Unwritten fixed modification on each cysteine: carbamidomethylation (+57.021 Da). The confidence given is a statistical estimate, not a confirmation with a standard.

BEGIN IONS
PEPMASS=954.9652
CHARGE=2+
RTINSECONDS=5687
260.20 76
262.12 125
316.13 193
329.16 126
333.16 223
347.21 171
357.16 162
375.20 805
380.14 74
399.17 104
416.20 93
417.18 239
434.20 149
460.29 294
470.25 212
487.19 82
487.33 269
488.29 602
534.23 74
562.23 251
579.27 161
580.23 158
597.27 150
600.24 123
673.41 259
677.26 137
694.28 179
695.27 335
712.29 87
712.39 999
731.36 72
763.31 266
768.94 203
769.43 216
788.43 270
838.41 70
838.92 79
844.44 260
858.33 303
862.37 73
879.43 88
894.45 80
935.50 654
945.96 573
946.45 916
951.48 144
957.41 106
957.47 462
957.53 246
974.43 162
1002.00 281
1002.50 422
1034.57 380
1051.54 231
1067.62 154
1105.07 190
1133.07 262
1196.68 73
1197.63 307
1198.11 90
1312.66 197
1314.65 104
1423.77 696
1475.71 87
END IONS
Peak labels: y2 +LK (260.20), y4 +NL (487.33), y5 +W (673.41), y6 +D (788.43), y7 +F (935.50), y8 +V (1034.57), y9 +Y (1197.63), y10 +D (1312.66), y11 +Y (1475.71), b3 +QGF (333.16), b4 +T (434.20), b5 +Y (597.27), b6 +D (712.29), b8 +YV (974.43), b3-NH3 (316.13), b4-H2O (416.20), b4-NH3 (417.18), b5-H2O (579.27), b5-NH3 (580.23), b6-H2O (694.28), b6-NH3 (695.27), b7-NH3 (858.33), b8-NH3 (957.41), prec-H2O^2+ (945.96), prec-NH3^2+ (946.45), int. TYD (380.14)
Top candidate: QGFTYDYVFDWNLLK
Confidence in the match: confident, 99%
Modifications: none
Chemical formula: C93H125N19O25
Monoisotopic mass: 1907.9094 Da
Precursor error: +3.4 ppm
Share of listed intensity explained: 42%
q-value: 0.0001
Observed mass: 1907.916 Da

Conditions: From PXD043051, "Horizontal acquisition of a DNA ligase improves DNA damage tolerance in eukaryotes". Biological source: Adineta vaga. Recorded for this sample: material: whole animal soluble protein extract. The digestion used trypsin. The data come from timsTOF Pro.